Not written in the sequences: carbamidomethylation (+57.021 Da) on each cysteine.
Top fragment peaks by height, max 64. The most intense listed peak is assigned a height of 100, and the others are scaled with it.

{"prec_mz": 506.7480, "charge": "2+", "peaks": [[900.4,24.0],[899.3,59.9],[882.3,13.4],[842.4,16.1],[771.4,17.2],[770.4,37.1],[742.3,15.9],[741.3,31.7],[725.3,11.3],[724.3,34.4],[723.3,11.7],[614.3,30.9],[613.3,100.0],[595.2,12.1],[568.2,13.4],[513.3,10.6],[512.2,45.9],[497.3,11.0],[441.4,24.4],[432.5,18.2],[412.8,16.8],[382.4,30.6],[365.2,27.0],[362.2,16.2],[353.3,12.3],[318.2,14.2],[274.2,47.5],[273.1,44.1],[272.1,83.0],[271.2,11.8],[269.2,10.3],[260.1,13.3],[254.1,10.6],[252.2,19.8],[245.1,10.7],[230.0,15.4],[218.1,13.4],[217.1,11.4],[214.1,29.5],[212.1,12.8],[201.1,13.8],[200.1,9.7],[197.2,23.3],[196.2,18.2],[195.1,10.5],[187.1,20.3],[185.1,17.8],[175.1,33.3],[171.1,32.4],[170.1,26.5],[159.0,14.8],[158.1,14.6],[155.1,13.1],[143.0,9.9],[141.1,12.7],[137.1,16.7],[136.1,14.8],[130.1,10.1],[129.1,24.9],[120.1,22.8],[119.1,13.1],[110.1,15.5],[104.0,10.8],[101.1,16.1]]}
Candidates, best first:
1. LEGFT[Phospho]LPR: 0.40
2. AAQM[Oxidation]YREK: 0.20
3. LQKY[Phospho]QPR: 0.15
The evidence is split between these peptides.
Observed mass: 1011.481 Da
Matched peaks (best match): y_1+ +R = 175.1; y_6+ = 770.4; y_7+ +E = 899.3; b_6+ = 741.3; y_1-NH3+ = 158.1; y_2-H2O+ = 254.1; y_7-NH3+ = 882.3; b_6-H2O+ = 723.3; y_2+ or a_3+ = 272.1; imm(F) = 120.1; b_6+ M+1 = 742.3; y_6+ M+1 = 771.4; y_7+ M+1 = 900.4

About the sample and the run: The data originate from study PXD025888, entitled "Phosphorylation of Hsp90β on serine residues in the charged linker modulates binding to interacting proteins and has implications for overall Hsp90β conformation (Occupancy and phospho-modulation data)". The biological source of the sample is Homo sapiens. The mass spectrometer was Orbitrap Fusion. Fragment tolerance: 0.5 m/z.